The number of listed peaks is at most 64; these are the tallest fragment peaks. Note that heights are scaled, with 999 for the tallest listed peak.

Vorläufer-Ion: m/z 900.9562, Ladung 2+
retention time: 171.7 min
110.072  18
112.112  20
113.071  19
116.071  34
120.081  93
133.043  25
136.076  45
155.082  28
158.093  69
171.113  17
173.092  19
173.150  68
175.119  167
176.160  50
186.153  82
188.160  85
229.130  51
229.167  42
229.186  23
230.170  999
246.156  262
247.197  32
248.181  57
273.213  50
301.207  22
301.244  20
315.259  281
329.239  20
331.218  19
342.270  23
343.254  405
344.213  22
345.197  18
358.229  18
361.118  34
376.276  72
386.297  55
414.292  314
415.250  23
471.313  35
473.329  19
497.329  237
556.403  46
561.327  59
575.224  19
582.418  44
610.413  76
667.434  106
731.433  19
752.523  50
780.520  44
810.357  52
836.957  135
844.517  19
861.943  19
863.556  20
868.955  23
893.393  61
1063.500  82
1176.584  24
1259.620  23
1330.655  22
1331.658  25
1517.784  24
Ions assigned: immonium F 120.08 | immonium C(cam) 133.04 | y1-NH3 158.09 | y1 175.12 | y2-NH3 229.13 | tag ion 230.17 | y2 246.16 | a1 315.26 | b1 343.25 | internal-C[Carbamidomethyl]AE 361.12 | a2 386.30 | b2 414.29 | b3-CH4SO 497.33 | b3 561.33 | b4-CH4SO 610.41 | b5-CH4SO 667.43 | b5 731.43 | b6-CH4SO 780.52 | y7 810.36 | b6 844.52 | p-CH4SO^2+ 868.96 | y8-CH4SO 893.39 | y10-CH4SO 1063.50 | y11-CH4SO 1176.58
Peptide: [TMT6plex]-LAM[Oxidation]IGIM[Oxidation]GFC[Carbamidomethyl]AEAR (confidence 99%)
Modified residues: a TMT 6/10/11-plex tag on the N-terminus, oxidation on M3, oxidation on M7 and carbamidomethylation on C10
Molecular formula: C74[13C]4H130N19[15N]O22S3
Error: +2.4 ppm
Intensity explained: 71%
Protein: Light harvesting protein (Lhcf17, R1FP66)
Organism: Emiliania huxleyi

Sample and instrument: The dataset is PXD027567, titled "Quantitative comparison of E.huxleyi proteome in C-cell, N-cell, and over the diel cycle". Biological source: Emiliania huxleyi. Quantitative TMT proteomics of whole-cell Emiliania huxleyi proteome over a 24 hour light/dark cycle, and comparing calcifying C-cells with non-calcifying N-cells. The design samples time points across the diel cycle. Digestion: trypsin. Instrument used: Q Exactive HF. Fragmentation used: HCD.